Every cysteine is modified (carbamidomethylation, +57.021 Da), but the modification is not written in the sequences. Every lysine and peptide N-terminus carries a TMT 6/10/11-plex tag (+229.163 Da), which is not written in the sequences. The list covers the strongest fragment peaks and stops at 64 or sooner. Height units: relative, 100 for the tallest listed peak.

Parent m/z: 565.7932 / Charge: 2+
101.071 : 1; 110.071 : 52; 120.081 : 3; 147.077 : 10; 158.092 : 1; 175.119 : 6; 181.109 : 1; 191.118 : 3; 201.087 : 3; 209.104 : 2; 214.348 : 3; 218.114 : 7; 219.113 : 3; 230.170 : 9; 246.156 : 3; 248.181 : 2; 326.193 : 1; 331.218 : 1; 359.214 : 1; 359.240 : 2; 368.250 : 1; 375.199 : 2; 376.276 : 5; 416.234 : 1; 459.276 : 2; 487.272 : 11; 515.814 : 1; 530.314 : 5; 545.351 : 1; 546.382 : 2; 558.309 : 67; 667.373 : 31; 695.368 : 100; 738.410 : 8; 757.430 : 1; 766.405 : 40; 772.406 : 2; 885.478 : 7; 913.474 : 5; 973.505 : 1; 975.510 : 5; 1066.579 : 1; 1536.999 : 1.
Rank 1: EGAAHAFAQ (very high)
Modified residues: only the fixed ones | Chemical formula: C47[13C]4H76N13[15N]O15 | Monoisotopic mass: 1129.5719 Da | Cleavages seen: 8 of 8 | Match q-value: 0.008 | Precursor neutral mass: 1129.572 Da | Order taken from the database: none
Assignments:
  695.368 b5
  558.309 b4
  110.071 Imm-H
  766.405 b6
  667.373 a5
  487.272 b3
  147.077 y1
  230.170 tag ion
  738.410 a6
  218.114 y2
  885.478 a7
  913.474 b7
  530.314 a4
  120.081 Imm-F
  219.113 AF internal
  191.118 AF-CO internal
  201.087 y2-NH3
  459.276 a3
  209.104 AH internal
  331.218 a1
  181.109 AH-CO internal
  359.214 b1
  416.234 b2
  101.071 Imm-Q

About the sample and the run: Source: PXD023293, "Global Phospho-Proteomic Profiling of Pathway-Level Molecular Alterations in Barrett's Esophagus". organism=Homo sapiens. The sample: material: esophageal biopsy; multiplexed: Barrett's esophagus, paired adjacent normal and non-Barrett's control biopsies. Protease for the digest: trypsin. Acquired on Q Exactive HF-X. Peaks come from MaxQuant's processed lists, in which most multiply charged fragments are given as 1+.